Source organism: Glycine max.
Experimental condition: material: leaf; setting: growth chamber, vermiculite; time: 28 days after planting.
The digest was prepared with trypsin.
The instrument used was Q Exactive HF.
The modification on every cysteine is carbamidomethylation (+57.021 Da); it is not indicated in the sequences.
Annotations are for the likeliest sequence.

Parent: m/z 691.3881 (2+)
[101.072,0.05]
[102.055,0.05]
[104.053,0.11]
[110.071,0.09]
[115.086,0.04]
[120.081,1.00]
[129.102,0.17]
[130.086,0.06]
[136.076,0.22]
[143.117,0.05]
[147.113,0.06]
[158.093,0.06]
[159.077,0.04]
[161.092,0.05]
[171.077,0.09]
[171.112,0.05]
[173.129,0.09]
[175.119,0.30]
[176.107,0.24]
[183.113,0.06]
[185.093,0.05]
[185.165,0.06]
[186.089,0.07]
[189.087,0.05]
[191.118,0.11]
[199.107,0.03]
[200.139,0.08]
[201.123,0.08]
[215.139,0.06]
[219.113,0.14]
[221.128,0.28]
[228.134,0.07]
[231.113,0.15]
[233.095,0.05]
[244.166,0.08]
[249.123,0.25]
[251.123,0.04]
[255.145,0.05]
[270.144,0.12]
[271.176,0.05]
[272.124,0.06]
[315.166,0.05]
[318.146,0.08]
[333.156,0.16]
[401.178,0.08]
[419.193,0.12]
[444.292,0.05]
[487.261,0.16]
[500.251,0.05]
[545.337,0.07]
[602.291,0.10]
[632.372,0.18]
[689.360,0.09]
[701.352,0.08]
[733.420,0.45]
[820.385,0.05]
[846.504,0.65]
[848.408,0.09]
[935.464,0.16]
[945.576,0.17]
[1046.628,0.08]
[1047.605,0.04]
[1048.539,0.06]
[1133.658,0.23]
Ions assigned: 175.119 -> y1 +R, 444.292 -> y4 +GVL, 545.337 -> y5 +T, 632.372 -> y6 +S, 733.420 -> y7 +T, 846.504 -> y8 +L, 945.576 -> y9 +V, 1046.628 -> y10 +T, 1133.658 -> y11 +S, 249.123 -> b2 +FT, 158.093 -> y1-17, 271.176 -> y2-17, 231.113 -> b2-18, 318.146 -> b3-18, 419.193 -> b4-18, 221.128 -> a2, 159.077 -> int. TG, 161.092 -> int. TS-28, 171.077 -> int. TS-18, 173.129 -> int. TV-28, 183.113 -> int. TV-18, 189.087 -> int. TS, 201.123 -> int. TV, 215.139 -> int. LT, 120.081 -> imm. F
Sequence: FTSTVLTSTGVLR
P(correct): 0.99
Mods: none
Chemical formula: C61H104N16O20
Monoisotopic mass: 1380.7613 Da
Share of listed intensity explained: 58%
Cleavages seen: 9 of 12
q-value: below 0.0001
Protein: Uncharacterized protein (LOC100812416, I1MBZ5)
Observed mass: 1380.762 Da
Stretches of unproven order: F1-T2, G10-L12